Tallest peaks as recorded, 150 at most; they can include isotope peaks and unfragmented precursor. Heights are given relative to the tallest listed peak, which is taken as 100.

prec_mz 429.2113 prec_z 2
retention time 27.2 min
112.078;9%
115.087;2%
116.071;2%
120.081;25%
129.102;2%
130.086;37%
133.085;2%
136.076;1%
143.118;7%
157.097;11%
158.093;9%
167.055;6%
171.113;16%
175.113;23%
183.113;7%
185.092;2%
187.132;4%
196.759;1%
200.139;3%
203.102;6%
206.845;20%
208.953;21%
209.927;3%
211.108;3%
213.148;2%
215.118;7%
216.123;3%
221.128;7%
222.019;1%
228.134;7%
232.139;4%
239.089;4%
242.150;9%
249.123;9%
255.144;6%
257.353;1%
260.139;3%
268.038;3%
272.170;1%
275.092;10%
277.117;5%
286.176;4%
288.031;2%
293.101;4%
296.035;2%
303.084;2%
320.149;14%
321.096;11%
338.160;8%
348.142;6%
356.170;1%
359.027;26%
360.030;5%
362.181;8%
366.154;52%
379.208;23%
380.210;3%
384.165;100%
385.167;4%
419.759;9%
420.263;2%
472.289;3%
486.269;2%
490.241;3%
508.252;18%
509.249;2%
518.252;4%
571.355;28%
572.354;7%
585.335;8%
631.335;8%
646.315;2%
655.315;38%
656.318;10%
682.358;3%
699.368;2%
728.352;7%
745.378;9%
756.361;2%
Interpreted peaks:
y5 655.315
immonium F 120.081
y3 379.208
y4 508.252
y5 iso1 656.318
y1-17 158.093
y3-17 362.181
b2 203.102
y2 232.139
y4-18 490.241
y3 iso1 380.210
b2-18 185.092
y6 756.361
ID: TTFEFGR
Confidence: 0.99
Modified residues: none; Molecular formula: C39H56N10O12; Monoisotopic mass: 856.4079 Da; Mass error: +0.2 ppm; Explained intensity: 20%; Backbone bonds with an ion: 5 of 6; Species: Pyrococcus furiosus; Neutral mass: 856.408 Da; Order taken from the database: G6-R7

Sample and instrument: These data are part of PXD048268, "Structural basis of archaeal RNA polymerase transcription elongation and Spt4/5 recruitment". Species of origin: Pyrococcus furiosus. Sample conditions: material: His-tag affinity eluate from cell lysate; genotype: His-tagged rpoD (RNA polymerase subunit D); treatment: pulldown bait: His-tagged RNA polymerase; time: 12 hours growth; medium: half-strength SME with yeast extract, peptone, pyruvate; setting: 95 °C, anaerobic. Digestion was done with trypsin. The instrument was Q Exactive HF.